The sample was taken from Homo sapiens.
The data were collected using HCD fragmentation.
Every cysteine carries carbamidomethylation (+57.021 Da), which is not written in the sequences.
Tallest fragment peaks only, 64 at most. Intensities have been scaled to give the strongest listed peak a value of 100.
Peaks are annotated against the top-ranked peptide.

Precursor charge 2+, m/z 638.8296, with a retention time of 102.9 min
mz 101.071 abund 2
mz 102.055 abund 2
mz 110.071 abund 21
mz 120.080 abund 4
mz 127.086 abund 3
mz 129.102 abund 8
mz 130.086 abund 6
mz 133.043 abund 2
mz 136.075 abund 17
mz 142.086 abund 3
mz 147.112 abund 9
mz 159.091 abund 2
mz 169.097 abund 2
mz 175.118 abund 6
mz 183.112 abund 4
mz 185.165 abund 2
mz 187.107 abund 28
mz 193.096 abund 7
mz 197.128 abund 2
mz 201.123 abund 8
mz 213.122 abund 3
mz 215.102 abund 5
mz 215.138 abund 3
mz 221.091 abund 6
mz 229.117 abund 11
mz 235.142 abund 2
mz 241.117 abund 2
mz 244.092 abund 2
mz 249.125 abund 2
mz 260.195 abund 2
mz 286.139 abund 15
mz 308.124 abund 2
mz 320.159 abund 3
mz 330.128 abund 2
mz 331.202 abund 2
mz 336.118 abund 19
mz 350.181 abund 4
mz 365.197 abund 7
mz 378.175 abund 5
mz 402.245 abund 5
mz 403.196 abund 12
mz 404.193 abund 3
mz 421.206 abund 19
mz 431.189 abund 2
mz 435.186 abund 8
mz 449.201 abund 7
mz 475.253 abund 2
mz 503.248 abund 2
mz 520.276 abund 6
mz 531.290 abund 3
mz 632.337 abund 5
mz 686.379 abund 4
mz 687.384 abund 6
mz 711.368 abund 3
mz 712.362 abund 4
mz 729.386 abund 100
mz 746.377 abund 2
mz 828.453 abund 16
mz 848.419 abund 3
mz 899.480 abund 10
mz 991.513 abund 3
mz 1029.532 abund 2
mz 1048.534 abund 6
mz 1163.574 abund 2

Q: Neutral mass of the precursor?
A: The m/z less the proton mass (1.00728), all multiplied by 2, is 1275.645 Da.

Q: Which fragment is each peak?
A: imm E 102.055; imm Y 136.075; y_1 175.118; int. GY-CO 193.096; int. VP 197.128; a_2 201.123; int. GY 221.091; b_2 229.117; int. EN 244.092; b_3 286.139; int. GYV 320.159; int. DGY 336.118; y_6++ 365.197; y_3 402.245; a_4 421.206; b_4-H2O 431.189; int. DGYV 435.186; b_4 449.201; y_4 531.290; y_5 632.337; y_6-NH3 712.362; y_6 729.386; y_7 828.453; y_8 991.513; y_9 1048.534; y_10 1163.574

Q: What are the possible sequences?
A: {"LDGYVPTENLR": "secure, 99%"}

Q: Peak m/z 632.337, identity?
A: That peak, m/z 632.337, is y_5: the last 5 residues (TENLR), charge 1+.